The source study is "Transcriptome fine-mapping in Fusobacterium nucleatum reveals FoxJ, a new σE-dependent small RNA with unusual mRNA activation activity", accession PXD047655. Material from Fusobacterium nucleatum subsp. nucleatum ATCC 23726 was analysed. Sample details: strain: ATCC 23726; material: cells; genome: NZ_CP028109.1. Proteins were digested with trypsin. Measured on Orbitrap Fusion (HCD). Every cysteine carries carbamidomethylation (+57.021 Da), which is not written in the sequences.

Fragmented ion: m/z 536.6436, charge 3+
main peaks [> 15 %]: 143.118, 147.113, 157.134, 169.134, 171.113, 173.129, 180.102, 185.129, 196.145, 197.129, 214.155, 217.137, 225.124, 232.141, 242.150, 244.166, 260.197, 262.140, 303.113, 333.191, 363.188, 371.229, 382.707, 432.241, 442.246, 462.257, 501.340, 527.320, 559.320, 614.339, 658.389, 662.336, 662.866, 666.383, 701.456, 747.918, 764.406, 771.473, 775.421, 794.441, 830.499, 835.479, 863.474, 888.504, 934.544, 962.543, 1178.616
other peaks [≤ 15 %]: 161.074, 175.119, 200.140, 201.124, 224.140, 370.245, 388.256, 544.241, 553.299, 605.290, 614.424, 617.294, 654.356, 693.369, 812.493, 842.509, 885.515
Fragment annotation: 147.113 (y1), 262.140 (y2), 363.188 (y3), 462.257 (y4), 614.339 (y12^2+), 662.866 (y13^2+), 442.246 (y13^3+), 747.918 (y15^2+), 171.113 (b2), 553.299 (b6), 863.474 (b9), 432.241 (b9^2+), 654.356 (y13-NH3^2+), 143.118 (a2), 835.479 (a9), 371.229 (int AVVT)
Proposed peptide: LGLPGN(+0.98)RGPLAVVTDK
Assignment confidence: probable, 95%
Modified residues: deamidation on N6 | Calculated mass: 1606.9043 Da | Matched intensity: 34%